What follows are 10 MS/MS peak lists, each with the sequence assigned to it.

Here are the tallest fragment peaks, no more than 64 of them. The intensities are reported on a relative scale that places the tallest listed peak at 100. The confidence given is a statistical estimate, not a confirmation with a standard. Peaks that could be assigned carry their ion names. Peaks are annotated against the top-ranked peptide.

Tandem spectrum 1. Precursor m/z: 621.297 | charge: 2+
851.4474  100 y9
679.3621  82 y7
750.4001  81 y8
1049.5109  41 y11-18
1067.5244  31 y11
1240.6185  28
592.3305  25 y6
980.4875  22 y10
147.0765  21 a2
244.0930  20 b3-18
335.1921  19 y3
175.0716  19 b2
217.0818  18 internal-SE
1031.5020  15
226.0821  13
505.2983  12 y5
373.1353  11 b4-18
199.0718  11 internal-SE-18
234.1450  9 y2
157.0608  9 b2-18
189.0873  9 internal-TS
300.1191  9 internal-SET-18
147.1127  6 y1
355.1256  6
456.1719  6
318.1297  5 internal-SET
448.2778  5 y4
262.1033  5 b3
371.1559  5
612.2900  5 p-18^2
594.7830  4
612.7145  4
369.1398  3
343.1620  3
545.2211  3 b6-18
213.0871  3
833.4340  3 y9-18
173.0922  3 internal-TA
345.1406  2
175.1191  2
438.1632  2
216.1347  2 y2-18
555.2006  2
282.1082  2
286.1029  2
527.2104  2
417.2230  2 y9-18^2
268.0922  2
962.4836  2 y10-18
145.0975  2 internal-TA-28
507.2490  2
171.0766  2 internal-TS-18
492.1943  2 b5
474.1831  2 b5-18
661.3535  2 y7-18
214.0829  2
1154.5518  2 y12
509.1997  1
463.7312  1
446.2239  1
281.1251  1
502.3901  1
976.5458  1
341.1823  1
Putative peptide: SSSETASSGLTSK, probability 0.99

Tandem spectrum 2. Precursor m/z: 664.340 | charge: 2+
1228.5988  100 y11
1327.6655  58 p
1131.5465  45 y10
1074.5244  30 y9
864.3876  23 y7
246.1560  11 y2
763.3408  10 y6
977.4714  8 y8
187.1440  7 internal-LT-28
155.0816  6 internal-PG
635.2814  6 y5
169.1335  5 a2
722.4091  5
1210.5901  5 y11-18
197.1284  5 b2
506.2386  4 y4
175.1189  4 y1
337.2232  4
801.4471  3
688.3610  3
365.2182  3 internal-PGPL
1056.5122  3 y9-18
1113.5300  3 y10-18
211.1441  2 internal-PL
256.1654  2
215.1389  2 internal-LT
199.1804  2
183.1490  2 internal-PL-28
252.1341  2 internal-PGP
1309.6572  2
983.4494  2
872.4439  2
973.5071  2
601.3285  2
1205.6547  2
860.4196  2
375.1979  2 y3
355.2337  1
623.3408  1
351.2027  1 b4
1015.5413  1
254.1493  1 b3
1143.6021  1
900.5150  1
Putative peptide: VPGPLTQEMEAR, probability 0.99

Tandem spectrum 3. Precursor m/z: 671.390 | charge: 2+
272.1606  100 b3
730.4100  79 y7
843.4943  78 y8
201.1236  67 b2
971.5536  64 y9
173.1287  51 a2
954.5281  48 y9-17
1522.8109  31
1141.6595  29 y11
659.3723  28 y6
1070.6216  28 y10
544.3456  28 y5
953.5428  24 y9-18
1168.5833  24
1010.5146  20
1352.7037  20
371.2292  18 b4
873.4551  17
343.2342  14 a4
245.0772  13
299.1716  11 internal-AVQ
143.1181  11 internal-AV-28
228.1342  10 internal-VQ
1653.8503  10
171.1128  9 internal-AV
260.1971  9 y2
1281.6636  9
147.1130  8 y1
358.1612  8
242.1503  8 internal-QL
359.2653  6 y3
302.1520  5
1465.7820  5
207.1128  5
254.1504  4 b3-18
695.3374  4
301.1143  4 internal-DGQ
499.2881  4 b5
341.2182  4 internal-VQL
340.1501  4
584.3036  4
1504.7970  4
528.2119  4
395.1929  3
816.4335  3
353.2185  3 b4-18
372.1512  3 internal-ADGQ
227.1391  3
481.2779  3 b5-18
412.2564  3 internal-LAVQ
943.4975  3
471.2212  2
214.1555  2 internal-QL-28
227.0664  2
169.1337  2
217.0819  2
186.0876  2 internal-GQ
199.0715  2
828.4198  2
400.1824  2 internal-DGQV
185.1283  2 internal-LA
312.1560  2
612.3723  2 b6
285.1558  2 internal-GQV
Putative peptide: SLAVQLADGQVLK, probability 0.99

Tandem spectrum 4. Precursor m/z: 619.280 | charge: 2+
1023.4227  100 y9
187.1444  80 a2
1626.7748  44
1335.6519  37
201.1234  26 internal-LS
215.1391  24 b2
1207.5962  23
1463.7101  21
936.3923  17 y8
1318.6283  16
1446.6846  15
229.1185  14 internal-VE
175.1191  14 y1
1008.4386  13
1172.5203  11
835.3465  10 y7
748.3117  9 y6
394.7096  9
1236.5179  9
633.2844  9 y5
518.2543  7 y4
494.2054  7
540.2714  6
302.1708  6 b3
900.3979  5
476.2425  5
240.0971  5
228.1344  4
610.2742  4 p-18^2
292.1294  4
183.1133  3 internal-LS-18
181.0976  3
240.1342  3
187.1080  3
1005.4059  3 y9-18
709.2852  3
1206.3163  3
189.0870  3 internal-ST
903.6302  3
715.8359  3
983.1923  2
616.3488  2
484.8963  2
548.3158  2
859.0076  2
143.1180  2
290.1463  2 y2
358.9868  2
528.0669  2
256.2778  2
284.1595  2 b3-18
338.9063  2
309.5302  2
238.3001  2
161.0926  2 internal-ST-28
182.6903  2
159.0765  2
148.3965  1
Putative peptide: TLSTSDDVEDR, probability 0.99

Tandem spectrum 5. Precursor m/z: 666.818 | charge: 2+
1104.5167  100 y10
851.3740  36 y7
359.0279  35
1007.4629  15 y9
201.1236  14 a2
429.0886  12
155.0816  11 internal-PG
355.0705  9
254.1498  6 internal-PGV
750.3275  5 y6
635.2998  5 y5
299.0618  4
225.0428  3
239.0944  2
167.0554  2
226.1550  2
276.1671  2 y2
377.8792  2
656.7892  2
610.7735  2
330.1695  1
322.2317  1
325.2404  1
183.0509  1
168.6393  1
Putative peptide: DLPGVTDTEETR, probability 0.99

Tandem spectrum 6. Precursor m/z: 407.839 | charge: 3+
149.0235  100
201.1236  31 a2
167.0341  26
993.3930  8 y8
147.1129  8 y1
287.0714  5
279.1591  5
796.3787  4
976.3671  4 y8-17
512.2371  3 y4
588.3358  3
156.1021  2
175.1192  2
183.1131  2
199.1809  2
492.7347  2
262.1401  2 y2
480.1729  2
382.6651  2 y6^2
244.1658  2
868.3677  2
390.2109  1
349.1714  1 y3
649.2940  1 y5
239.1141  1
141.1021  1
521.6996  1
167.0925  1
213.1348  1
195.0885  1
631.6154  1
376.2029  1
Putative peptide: DINDDHYSDK, probability 0.99

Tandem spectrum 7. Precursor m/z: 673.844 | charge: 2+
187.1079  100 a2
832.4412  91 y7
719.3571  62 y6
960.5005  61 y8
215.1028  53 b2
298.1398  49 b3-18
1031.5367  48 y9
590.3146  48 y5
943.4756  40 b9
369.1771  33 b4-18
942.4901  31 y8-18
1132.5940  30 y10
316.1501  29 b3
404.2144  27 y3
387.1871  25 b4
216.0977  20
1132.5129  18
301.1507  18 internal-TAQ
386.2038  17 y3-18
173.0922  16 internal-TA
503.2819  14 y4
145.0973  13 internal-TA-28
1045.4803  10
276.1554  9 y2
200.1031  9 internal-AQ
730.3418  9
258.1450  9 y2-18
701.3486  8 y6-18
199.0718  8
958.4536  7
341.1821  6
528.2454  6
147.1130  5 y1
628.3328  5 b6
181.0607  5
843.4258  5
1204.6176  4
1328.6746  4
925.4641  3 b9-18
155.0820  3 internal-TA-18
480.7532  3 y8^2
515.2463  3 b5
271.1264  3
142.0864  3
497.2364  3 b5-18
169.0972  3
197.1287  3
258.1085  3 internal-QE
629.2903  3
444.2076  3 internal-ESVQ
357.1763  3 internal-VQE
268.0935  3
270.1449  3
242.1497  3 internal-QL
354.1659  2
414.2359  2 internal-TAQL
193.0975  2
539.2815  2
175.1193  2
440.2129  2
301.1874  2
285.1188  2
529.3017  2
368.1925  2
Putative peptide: DVTAQLESVQEK, probability 0.99

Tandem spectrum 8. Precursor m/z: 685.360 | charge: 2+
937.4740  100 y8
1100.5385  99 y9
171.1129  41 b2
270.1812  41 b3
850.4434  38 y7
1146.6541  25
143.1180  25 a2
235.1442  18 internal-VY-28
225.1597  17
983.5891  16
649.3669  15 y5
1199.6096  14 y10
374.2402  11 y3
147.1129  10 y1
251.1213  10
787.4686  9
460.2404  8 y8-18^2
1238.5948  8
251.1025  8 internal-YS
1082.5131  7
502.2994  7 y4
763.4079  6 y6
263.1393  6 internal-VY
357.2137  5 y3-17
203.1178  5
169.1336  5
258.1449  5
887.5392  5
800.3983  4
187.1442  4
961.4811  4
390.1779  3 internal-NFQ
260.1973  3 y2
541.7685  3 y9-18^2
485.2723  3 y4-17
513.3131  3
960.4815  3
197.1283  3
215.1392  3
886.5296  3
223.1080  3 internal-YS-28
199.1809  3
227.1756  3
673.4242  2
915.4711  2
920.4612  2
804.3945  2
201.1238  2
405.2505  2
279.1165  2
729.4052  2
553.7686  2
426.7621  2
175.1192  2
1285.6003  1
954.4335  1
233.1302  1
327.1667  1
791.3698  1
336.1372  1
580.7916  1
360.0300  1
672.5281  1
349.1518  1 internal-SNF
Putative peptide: GLVYSSNFQNLK, probability 0.99

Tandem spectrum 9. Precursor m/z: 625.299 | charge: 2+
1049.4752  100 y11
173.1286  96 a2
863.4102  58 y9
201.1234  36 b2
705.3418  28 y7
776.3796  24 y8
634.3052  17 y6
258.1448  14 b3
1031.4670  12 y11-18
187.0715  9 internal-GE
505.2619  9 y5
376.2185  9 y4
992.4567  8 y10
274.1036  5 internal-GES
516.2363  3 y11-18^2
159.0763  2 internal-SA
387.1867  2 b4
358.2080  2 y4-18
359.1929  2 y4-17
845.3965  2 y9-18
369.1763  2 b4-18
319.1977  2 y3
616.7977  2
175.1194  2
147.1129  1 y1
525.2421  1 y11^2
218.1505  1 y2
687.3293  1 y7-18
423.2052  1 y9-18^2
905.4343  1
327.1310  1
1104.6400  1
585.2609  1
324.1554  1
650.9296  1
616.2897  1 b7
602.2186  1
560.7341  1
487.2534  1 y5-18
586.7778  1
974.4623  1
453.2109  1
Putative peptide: SLGESAAEEGTAK, probability 0.99

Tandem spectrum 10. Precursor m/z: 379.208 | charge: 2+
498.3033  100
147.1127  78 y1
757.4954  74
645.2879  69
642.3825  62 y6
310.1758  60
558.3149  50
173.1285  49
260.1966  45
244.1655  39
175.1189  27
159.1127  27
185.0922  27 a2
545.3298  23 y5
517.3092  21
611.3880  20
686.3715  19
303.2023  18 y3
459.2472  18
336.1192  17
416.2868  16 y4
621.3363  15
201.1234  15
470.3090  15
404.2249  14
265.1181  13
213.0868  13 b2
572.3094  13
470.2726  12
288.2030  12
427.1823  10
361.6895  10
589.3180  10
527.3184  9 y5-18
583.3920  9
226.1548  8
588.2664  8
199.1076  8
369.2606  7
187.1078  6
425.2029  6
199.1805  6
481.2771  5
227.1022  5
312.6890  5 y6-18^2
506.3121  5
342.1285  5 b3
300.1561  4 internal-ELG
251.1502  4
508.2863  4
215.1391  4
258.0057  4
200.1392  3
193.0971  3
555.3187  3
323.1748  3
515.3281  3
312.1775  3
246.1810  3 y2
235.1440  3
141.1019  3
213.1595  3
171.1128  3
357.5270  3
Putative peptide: DPELGVK, probability 0.99

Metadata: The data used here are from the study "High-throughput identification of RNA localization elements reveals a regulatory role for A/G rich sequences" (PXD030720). Sample species: Mus musculus. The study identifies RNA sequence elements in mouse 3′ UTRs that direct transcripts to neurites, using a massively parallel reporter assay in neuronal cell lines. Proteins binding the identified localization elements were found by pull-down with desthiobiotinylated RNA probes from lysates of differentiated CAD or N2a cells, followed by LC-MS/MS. Digestion was done with trypsin. Measured on Q Exactive HF. Multiply charged fragments may be listed at their singly charged m/z, since the data were charge-deconvoluted.